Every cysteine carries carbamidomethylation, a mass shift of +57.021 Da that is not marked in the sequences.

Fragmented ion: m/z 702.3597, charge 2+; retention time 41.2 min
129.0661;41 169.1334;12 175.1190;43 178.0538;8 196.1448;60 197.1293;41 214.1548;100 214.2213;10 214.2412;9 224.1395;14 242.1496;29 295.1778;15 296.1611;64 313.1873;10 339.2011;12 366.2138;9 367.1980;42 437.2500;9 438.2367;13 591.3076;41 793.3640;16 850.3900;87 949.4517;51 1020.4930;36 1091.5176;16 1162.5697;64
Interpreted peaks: 214.1548 a(2), 850.3900 y(8), 296.1611 b(3)-NH3, 1162.5697 y(12), 949.4517 y(9), 175.1190 y(1), 367.1980 b(4)-NH3, 591.3076 y(5), 1020.4930 y(10), 242.1496 b(2), 1091.5176 y(11), 793.3640 y(7), 295.1778 b(3)-H2O, 224.1395 b(2)-H2O, 438.2367 b(5)-NH3, 313.1873 b(3), 437.2500 b(5)-H2O, 366.2138 b(4)-H2O
Candidates, best first: {"QIAAAVGSDTSVER": "secure, 99%"}
Monoisotopic mass: 1402.7052 Da; Bond coverage: 8 of 13; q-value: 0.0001; Stretches of unproven order: Q1-I2, S8-D9, T10-E13

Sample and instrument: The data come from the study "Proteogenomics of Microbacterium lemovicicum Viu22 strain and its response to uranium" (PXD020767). The biological source of the sample is Microbacterium sp. LEw-1055. Proteolysis: trypsin. The instrument was Q Exactive HF.